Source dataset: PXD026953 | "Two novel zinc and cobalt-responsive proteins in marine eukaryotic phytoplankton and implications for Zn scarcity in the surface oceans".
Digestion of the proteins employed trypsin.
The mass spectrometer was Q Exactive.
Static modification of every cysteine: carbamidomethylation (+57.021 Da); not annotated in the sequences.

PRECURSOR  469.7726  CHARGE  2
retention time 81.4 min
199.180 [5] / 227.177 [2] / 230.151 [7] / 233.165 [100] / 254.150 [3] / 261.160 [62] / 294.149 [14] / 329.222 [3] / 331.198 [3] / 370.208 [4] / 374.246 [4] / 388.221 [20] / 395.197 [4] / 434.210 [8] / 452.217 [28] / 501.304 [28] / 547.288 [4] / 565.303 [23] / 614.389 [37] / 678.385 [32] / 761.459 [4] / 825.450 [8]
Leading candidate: LFLLGTM[Oxidation]K
How sure: almost certain, 99%
Also possible: none close
Modifications: oxidation on M7
Theoretical neutral mass: 937.5307 Da
Precursor error: -0.0 ppm
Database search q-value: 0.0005
Residues whose order the peaks leave open: M7-K8
Assigned peaks: 199.180 = LL-CO internal; 227.177 = LL internal; 230.151 = y2-CH4SO; 233.165 = a2; 261.160 = b2; 294.149 = y2; 331.198 = y3-CH4SO; 374.246 = b3; 388.221 = y4-CH4SO; 395.197 = y3; 434.210 = y4-H2O; 452.217 = y4; 501.304 = y5-CH4SO; 547.288 = y5-H2O; 565.303 = y5; 614.389 = y6-CH4SO; 678.385 = y6; 761.459 = y7-CH4SO; 825.450 = y7